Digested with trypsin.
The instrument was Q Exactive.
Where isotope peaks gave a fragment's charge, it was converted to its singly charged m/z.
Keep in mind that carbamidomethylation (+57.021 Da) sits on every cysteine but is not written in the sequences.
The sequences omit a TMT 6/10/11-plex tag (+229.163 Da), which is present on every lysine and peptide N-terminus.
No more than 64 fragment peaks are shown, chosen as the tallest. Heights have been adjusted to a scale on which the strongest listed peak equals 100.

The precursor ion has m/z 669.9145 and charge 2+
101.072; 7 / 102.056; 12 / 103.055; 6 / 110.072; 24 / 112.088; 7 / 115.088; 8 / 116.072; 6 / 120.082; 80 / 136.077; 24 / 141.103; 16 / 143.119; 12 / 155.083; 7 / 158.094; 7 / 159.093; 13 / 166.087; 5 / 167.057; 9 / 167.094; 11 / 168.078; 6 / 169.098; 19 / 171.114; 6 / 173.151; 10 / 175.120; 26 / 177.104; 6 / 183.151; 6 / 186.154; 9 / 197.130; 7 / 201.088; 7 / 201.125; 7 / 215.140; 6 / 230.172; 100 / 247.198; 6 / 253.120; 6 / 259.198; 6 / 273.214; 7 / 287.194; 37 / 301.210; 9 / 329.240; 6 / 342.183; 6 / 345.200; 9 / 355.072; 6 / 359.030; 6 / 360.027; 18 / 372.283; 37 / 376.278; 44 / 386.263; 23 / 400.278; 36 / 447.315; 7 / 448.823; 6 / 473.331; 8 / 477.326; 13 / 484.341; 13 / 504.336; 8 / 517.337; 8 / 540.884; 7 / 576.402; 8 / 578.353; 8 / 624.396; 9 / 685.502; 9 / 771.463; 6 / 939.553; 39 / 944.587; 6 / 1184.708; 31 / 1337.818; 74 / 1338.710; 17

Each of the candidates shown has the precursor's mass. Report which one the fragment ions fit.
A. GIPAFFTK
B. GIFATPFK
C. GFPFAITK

Option A, GIPAFFTK.

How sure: 99%
Fragment assignments:
m/z 120.08: immonium F
m/z 230.17: cleaved tag
m/z 259.20: a1
m/z 287.19: b1
m/z 372.28: a2
m/z 376.28: y1
m/z 400.28: b2
m/z 477.33: y2
m/z 624.40: y3
m/z 771.46: y4
m/z 939.55: y6